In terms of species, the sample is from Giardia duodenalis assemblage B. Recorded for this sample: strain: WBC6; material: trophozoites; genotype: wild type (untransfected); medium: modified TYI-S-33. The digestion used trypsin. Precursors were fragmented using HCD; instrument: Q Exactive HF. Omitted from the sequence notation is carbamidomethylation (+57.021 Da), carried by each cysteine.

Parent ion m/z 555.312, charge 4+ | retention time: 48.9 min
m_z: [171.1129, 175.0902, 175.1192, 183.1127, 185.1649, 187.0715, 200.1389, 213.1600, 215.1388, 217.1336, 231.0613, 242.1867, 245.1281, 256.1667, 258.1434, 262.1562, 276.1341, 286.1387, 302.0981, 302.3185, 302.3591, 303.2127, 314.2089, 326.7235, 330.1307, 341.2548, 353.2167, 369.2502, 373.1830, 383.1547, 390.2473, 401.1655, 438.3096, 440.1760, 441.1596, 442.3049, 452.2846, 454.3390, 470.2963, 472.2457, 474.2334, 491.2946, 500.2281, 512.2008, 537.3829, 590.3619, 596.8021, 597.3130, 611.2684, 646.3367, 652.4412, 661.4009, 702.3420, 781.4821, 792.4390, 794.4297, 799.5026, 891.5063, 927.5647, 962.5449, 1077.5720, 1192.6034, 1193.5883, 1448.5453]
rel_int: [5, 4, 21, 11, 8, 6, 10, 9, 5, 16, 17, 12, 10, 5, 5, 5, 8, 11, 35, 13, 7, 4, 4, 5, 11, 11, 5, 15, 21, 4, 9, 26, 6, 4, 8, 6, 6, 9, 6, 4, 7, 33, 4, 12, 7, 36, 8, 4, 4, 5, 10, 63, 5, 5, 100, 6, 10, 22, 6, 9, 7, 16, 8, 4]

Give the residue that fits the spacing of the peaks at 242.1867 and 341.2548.
With a residue mass of 99.0684, valine (V) matches the gap of 99.0681.

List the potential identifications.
{"LKVLTPFQVDDAVMAVTSKR": "99%"}

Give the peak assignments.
{"y7": 792.4390, "y6": 661.4009, "y5": 590.3619, "int(DDA)": 302.0981, "y4": 491.2946, "int(VDDA)": 401.1655, "y8": 891.5063, "y1": 175.1192, "int(DD)": 231.0613, "y11": 1192.6034, "int(PF-28)": 217.1336, "b2": 242.1867, "int(DAV)": 286.1387, "b3": 341.2548, "int(VDD)": 330.1307, "int(PF)": 245.1281, "b6": 652.4412, "b7": 799.5026, "y9": 962.5449, "y3": 390.2473, "b4": 454.3390, "int(VL)": 213.1600, "y11(2+)": 596.8021, "int(FQ)": 276.1341, "int(VL-28)": 185.1649, "int(TPFQ)": 474.2334, "y10": 1077.5720, "b5-18": 537.3829, "int(KVLT)": 442.3049, "int(DA)": 187.0715, "b8": 927.5647, "int(LT)": 215.1388, "int(AV)": 171.1129, "y12(2+)": 646.3367, "b6(2+)": 326.7235, "y2": 303.2127, "int(VLT)": 314.2089}

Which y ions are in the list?
y1, y2, y3, y4, y5, y6, y7, y8, y9, y10, y11 and y12.

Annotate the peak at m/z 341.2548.
That's b3 at m/z 341.2548, in other words the first 3 residues (LKV), charge 1+.

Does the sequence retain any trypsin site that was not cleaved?
2, located after K2 and K19.